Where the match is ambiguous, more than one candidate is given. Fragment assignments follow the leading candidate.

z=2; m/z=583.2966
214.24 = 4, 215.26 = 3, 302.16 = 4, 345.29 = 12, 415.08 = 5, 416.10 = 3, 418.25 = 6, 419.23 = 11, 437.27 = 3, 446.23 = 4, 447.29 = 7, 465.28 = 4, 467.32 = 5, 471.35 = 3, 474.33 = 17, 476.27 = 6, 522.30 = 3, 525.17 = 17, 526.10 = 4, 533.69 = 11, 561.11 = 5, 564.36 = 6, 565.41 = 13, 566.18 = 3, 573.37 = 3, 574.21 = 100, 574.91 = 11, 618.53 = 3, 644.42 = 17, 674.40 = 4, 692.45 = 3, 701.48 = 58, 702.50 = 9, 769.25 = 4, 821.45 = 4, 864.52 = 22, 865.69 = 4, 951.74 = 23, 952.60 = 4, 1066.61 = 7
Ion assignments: 345.29 is y3 +GLR, 474.33 is y4 +E, 644.42 is y6 +GI, 701.48 is y7 +G, 864.52 is y8 +Y, 951.74 is y9 +S, 476.27 is y9²⁺, 1066.61 is y10 +N[+0.9840], 533.69 is y10²⁺, 302.16 is b3 +VN[+0.9840]S, 465.28 is b4 +Y, 522.30 is b5 +G, 692.45 is b7 +GI, 821.45 is b8 +E, 467.32 is y9-H2O²⁺, 447.29 is b4-H2O, 674.40 is b7-H2O, 437.27 is a4, 574.21 is parent-H2O²⁺, 702.50 is y7 M+1, 865.69 is y8 M+1, 952.60 is y9 M+1
Top hit: VN[+0.9840]SYGGIEGLR, probability 98%
Mods: deamidation on N2 | Formula: C50H80N14O18 | Mass error: +1.0 ppm | Precursor neutral mass: 1164.579 Da | Residues whose order the peaks leave open: G6-I7, G9-R11

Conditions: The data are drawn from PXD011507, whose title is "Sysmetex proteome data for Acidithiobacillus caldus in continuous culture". Species: Acidithiobacillus caldus. Sample details: strain: DSM 8584; genome: GCF_000175575.2; setting: axenic continuous culture, 38 °C; medium: Mackintosh basal salt medium with 5 mM potassium tetrathionate, pH 2.0. Cleavage enzyme: trypsin. Fragmentation was carried out by CID, with LTQ Orbitrap Elite as the instrument. Expect fragment mass errors of up to 0.5 m/z.